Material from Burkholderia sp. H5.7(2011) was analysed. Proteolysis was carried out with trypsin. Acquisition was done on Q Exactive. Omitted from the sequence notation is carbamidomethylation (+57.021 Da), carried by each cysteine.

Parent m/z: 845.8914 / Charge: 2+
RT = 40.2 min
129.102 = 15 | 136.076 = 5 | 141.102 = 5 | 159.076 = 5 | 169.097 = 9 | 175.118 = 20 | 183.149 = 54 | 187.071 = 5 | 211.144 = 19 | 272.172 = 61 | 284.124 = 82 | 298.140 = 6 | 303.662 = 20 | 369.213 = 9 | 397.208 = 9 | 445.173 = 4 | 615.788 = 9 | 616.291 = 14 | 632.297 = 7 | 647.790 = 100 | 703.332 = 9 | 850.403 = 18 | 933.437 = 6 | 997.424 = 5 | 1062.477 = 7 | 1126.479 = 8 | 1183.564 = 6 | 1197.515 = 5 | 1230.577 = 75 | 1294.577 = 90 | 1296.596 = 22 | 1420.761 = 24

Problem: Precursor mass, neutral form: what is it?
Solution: First m/z − 1.00728, then × 2: 1689.768 Da.

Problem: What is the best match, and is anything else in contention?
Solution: {"DAPIPAEM(+15.99)FAEQAER": "99%"}

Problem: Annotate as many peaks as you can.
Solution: 647.79 -> y11 2+, 1294.58 -> y11, 284.12 -> b3, 1230.58 -> y11-CH4SO, 183.15 -> internal PI-CO, 175.12 -> y1, 211.14 -> internal PI, 850.40 -> y7, 397.21 -> b4, 369.21 -> a4, 703.33 -> y6, 615.79 -> y11-CH4SO 2+, 169.10 -> internal AP, 1126.48 -> y9, 1062.48 -> y9-CH4SO, 632.30 -> y5, 933.44 -> y8-CH4SO, 298.14 -> internal PAE, 141.10 -> internal AP-CO, 997.42 -> y8, 159.08 -> a2, 187.07 -> b2, 1197.52 -> y10, 445.17 -> internal PAEM(+15.99)